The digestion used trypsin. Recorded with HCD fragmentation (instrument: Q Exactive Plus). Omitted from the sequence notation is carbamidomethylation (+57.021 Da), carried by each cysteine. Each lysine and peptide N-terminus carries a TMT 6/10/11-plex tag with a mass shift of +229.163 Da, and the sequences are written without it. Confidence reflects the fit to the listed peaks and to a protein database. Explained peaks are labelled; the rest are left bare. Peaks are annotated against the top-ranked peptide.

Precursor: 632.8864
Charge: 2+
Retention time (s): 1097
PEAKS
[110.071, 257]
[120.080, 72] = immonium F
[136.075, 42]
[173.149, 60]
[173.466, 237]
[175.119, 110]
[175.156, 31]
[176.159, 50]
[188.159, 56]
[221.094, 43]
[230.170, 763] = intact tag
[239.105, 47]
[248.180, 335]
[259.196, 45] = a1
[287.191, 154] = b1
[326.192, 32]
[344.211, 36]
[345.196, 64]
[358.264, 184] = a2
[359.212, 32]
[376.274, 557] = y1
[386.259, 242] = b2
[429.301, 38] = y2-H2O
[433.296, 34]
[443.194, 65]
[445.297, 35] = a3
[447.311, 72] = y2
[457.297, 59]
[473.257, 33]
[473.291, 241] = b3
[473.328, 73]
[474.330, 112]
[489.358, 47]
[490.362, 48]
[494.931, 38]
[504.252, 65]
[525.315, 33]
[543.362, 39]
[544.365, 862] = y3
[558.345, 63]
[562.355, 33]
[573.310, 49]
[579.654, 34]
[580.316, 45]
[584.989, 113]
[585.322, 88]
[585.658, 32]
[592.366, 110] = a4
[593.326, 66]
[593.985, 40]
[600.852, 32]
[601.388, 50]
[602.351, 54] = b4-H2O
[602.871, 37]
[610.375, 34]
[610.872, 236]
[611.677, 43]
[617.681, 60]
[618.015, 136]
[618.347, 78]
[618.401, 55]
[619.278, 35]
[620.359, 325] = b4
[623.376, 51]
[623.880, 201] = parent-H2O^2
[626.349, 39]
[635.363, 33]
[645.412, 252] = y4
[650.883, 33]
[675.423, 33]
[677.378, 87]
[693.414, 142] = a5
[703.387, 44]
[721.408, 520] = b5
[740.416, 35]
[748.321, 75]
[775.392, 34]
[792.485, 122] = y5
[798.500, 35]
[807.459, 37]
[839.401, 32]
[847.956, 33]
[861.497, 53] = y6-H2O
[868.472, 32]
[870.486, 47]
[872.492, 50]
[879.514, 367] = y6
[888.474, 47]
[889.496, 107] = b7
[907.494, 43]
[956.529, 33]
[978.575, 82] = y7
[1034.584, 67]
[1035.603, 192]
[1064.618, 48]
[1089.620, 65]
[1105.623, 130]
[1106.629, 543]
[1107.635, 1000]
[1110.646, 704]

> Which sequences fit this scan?
GVSFTPAK, confident